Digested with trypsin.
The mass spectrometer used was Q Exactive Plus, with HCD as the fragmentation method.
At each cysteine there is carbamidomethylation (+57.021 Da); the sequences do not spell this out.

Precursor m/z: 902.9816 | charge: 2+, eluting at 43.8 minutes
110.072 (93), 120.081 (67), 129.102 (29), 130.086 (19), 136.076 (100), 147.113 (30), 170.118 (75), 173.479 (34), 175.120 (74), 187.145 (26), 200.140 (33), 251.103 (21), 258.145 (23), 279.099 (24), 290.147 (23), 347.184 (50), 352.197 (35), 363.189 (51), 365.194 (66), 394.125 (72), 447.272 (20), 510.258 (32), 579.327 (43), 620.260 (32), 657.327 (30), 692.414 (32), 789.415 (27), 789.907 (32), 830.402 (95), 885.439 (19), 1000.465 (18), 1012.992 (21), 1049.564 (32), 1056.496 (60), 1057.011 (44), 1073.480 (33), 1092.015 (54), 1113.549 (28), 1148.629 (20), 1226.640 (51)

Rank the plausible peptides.
  NIHK[hydroxyisobutyryl]LLDEVFFSEK (confidence 90%)

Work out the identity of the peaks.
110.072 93 immonium H
120.081 67 immonium F
129.102 29 y1-H2O
130.086 19 y1-NH3
136.076 100 n/a
147.113 30 y1
170.118 75 n/a
173.479 34 n/a
175.120 74 n/a
187.145 26 n/a
200.140 33 a2
251.103 21 n/a
258.145 23 y2-H2O
279.099 24 n/a
290.147 23 n/a
347.184 50 b3-H2O
352.197 35 int HK[hydroxyisobutyryl]
363.189 51 y3
365.194 66 b3
394.125 72 n/a
447.272 20 n/a
510.258 32 y4
579.327 43 b4
620.260 32 n/a
657.327 30 y5
692.414 32 b5
789.415 27 y12²⁺
789.907 32 n/a
830.402 95 n/a
885.439 19 y7
1000.465 18 y8
1012.992 21 n/a
1049.564 32 b8
1056.496 60 n/a
1057.011 44 n/a
1073.480 33 n/a
1092.015 54 n/a
1113.549 28 y9
1148.629 20 b9
1226.640 51 y10

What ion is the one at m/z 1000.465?
mz=1000.465; ion=y8; description=the last 8 residues (DEVFFSEK), charge 1+

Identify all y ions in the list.
y1, y3, y4, y5, y7, y8, y9, y10 and y12.

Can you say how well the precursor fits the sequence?
Theoretical m/z 902.9776; mass error +4.4 ppm.